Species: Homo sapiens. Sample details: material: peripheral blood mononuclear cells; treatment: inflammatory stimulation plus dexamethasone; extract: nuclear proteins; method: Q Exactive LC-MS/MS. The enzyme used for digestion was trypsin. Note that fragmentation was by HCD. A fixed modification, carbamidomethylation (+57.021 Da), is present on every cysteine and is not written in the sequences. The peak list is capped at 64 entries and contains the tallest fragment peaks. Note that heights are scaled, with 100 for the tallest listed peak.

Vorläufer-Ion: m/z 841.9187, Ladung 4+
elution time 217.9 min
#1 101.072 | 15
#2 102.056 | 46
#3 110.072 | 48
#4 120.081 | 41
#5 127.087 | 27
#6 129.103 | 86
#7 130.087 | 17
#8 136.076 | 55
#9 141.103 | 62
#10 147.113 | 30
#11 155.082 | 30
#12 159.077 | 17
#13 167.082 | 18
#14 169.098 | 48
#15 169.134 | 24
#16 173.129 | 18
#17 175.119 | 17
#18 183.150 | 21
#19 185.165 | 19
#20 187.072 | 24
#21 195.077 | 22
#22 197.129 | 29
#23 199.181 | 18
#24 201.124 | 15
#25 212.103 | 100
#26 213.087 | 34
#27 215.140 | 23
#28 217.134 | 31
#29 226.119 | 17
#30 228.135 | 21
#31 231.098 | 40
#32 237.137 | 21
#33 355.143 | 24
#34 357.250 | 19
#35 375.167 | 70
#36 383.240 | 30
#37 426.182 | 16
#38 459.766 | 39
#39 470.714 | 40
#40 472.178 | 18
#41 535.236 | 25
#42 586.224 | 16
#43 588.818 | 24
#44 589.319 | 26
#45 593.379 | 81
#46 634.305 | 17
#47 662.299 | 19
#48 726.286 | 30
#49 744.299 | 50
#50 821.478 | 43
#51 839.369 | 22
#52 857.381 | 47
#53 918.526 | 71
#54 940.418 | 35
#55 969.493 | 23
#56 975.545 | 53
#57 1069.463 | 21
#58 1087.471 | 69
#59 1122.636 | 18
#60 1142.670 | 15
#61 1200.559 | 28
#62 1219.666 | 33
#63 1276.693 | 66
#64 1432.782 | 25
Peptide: APPCSGSSITEIINPNYMGVGPFGPPMPLHVK, probability 0.98
Modified residues: only the fixed ones | Elemental formula: C151H234N38O43S3 | Calculated mass: 3363.6454 Da | Error: +0.1 ppm | Explained intensity: 79% | Source protein: Phosphatidylinositol 3,4,5-trisphosphate 5-phosphatase 1 (INPP5D, Q92835) | Taxon: Homo sapiens
Ions assigned: [(102.056, "E immonium"), (110.072, "H immonium"), (120.081, "F immonium"), (127.087, "int(GP-CO)"), (129.103, "y1-H2O"), (130.087, "y1-NH3"), (136.076, "Y immonium"), (141.103, "a2"), (147.113, "y1"), (155.082, "int(GP)"), (169.098, "b2"), (173.129, "int(SI-CO)"), (197.129, "int(IT-H2O)"), (201.124, "int(SI)"), (212.103, "int(NP)"), (213.087, "int(TE-H2O)"), (215.140, "int(IT)"), (228.135, "int(IN)"), (231.098, "int(TE)"), (237.137, "int(HV)"), (355.143, "int(PPC)"), (375.167, "int(PNY)"), (383.240, "y3"), (426.182, "b4"), (459.766, "y8²⁺"), (593.379, "y5"), (662.299, "int(PNYMGV)"), (726.286, "b8-H2O"), (744.299, "b8"), (821.478, "y7"), (839.369, "b9-H2O"), (857.381, "b9"), (918.526, "y8"), (940.418, "b10-H2O"), (969.493, "y18²⁺"), (975.545, "y9"), (1069.463, "b11-H2O"), (1087.471, "b11"), (1200.559, "b12"), (1219.666, "y11"), (1276.693, "y12"), (1432.782, "y14")]